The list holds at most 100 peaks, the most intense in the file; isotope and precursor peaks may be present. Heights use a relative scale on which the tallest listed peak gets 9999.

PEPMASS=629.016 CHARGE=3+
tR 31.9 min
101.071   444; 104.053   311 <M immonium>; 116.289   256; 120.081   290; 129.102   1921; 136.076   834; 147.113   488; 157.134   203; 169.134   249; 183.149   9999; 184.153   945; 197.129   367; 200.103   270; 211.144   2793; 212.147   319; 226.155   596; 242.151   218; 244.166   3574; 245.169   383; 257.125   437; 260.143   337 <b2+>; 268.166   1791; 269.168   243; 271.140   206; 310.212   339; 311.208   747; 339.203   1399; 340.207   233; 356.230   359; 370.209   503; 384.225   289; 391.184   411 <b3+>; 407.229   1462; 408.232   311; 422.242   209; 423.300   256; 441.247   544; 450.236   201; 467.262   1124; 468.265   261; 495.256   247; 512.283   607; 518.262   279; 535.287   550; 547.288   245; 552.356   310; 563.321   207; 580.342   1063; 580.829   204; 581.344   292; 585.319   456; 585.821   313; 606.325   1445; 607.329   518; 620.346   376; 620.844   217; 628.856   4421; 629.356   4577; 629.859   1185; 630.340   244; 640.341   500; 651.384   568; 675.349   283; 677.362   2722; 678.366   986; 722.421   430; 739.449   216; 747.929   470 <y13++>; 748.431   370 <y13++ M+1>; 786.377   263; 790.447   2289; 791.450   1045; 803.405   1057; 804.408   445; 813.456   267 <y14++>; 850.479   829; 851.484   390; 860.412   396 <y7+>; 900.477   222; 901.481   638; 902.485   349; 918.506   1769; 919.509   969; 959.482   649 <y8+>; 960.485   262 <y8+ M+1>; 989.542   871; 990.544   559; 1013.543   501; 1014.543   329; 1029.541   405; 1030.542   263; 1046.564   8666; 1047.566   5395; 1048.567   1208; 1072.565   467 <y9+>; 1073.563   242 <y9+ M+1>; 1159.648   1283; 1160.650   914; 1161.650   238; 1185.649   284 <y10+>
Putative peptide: MKMPVLLIVDDEKPTR - fairly confident, 90%
Modifications: none
Share of listed intensity explained: 5%
Bond coverage: 6 of 15
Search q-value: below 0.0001
Observed mass: 1884.026 Da

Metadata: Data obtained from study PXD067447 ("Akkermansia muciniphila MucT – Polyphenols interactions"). Organism(s): Akkermansia muciniphila ATCC BAA-835. Conditions of this sample: strain: MucT (ATCC BAA-835); material: cells; medium: basal medium; treatment: vehicle control; time: 21 h. The digest was prepared with trypsin. Recorded with HCD fragmentation (instrument: Orbitrap Exploris 480).